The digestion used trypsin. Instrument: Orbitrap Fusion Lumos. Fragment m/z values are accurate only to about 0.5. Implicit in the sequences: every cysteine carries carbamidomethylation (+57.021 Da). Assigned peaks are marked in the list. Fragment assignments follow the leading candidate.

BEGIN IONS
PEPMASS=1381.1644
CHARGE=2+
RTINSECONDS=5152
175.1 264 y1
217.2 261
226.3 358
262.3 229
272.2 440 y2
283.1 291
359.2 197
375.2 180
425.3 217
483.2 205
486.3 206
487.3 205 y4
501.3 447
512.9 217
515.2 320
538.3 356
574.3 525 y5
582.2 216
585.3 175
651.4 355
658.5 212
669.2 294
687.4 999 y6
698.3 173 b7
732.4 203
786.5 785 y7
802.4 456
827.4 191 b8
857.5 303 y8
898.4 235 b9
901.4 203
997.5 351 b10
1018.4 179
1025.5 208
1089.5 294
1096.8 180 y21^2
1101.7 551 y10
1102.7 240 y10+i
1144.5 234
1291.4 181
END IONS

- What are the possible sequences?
  VLGENGQEAVGSMGDDTPFAVLSSQPR
How sure: confident, 99%

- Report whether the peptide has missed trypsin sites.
  None present.

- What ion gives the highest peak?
  m/z 687.4 = y6; the last 6 residues (LSSQPR), charge 1+.

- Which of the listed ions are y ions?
  y1, y2, y4, y5, y6, y7, y8, y10 and y21.